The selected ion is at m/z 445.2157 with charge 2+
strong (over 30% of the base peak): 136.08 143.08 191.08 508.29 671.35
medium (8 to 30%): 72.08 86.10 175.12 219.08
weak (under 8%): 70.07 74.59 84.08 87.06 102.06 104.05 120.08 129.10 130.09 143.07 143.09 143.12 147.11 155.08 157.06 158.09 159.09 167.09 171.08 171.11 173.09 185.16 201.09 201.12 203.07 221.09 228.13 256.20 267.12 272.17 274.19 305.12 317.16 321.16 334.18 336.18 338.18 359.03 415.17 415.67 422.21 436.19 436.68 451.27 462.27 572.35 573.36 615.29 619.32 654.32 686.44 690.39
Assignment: SMYGLYR
Confidence in the match: 0.98
Alternatives: none found
Mods: none
Chemical formula: C40H60N10O11S
Monoisotopic mass: 888.4164 Da
Error: +0.5 ppm
Explained intensity: 61%
Backbone bonds with an ion: 5 of 6
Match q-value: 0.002
Residues the ladder does not order: S1-M2
Assigned peaks:
mz,ion
86.10,imm L/I
104.05,imm M
136.08,imm Y
143.12,int GL-CO
158.09,y1-NH3
171.11,int GL
175.12,y1
191.08,a2
219.08,b2
221.09,int YG
321.16,y2-NH3
334.18,int YGL
336.18,y5++
338.18,y2
451.27,y3
508.29,y4
654.32,y5-NH3
671.35,y5

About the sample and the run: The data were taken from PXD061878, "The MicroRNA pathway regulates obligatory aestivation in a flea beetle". In terms of species, the sample is from Psylliodes chrysocephalus. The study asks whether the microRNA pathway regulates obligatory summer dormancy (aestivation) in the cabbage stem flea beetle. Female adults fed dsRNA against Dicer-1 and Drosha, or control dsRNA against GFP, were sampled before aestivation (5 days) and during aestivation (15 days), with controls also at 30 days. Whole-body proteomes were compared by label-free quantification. The sample: material: whole body, adult females (pool of 4). The proteins underwent trypsin digestion. Data were collected with HCD fragmentation on Q Exactive.